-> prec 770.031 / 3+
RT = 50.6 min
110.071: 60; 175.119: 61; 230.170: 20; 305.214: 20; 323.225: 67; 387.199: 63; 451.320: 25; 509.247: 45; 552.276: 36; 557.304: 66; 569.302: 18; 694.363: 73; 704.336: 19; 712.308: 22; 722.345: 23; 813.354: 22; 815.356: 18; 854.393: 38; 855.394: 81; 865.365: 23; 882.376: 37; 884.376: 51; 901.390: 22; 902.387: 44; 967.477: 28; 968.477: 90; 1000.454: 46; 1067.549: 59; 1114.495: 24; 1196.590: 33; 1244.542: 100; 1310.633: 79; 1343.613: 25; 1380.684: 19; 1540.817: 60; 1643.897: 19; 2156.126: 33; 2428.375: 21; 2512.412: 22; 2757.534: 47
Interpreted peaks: 175.119 (y1 +R); 387.199 (y3 +PD); 557.304 (y5 +GI); 694.363 (y6 +H); 854.393 (y7 +C[Carbamidomethyl]); 967.477 (y8 +I); 552.276 (b2 +[TMTpro]-SC[Carbamidomethyl]); 712.308 (b3 +C[Carbamidomethyl]); 813.354 (b4 +T); 882.376 (b5-18); 110.071 (H immonium); 305.214 (cleaved tag)
Proposed sequence: [TMTpro]-SC[Carbamidomethyl]C[Carbamidomethyl]TSVNEVIC[Carbamidomethyl]HGIPDR - very high, 99%
Mods: a TMTpro tag on the N-terminus, carbamidomethylation on C2, carbamidomethylation on C3 and carbamidomethylation on C11
Share of listed intensity explained: 32%
Cleavages seen: 9 of 16
Order taken from the database: S1-C2, S5-V9, G13-I14, P15-D16

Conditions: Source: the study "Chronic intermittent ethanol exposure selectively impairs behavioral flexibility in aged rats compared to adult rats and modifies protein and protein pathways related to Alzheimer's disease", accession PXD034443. The sample derives from Rattus norvegicus. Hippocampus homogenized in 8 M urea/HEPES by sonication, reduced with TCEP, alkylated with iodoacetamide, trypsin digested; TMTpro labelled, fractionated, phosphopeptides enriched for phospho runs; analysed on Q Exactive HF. Conditions of this sample: material: hippocampus; time: young adult (8 weeks old at start); tmt mix: ethanol gavage and water gavage rats; fraction: 17. Peptides were generated by digestion with trypsin. Analysis was carried out on Q Exactive HF.